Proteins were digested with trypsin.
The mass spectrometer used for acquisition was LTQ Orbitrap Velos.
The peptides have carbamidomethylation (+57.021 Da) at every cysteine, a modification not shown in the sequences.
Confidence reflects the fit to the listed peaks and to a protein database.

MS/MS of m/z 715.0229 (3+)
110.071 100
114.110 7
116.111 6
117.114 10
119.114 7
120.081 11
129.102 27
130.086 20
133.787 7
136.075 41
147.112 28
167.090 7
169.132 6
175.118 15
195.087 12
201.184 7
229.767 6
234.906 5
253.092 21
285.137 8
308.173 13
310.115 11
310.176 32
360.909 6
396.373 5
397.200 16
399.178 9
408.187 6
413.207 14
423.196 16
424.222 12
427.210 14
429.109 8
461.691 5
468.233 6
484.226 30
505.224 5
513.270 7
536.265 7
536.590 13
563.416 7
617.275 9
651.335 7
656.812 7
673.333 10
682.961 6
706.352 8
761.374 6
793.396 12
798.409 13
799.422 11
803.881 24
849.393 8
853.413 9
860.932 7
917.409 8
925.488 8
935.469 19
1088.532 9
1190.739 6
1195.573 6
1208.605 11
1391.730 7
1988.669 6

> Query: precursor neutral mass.
Taking the proton mass 1.00728 off the m/z and then multiplying by 3 gives 2142.047 Da.

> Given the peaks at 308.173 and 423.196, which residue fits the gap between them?
Measured gap 115.023 versus residue mass 115.027: a match to aspartate (D).

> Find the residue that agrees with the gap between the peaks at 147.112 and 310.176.
Peak-to-peak difference 163.064; matches tyrosine (Y), residue mass 163.063.

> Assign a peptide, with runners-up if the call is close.
1. IGHDHGVHNLQHFNINYK (confidence 99%)

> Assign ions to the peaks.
{"y1": 147.112, "y2": 310.176, "y3": 424.222, "y5": 651.335, "y6": 798.409, "y7": 935.469, "y7²⁺": 468.233, "y14²⁺": 860.932, "b3": 308.173, "b4": 423.196, "b6": 617.275, "b8": 853.413, "b8²⁺": 427.210, "b9²⁺": 484.226, "b11": 1208.605, "b12²⁺": 673.333, "b14²⁺": 803.881, "y1-H2O": 129.102, "y1-NH3": 130.086, "internal GH-CO": 167.090, "internal GH": 195.087, "internal HD": 253.092, "internal GHD": 310.115, "internal HFN": 399.178, "Imm-H": 110.071, "Imm-F": 120.081, "Imm-Y": 136.075}

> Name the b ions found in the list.
b3, b4, b6, b8, b9, b11, b12 and b14.

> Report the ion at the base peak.
At m/z 110.071 the ion is Imm-H, which denotes the immonium ion of histidine.

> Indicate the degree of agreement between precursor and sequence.
The mass error is -1.8 ppm, as the calculated m/z is 715.0242.

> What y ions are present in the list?
y1, y2, y3, y5, y6, y7 and y14.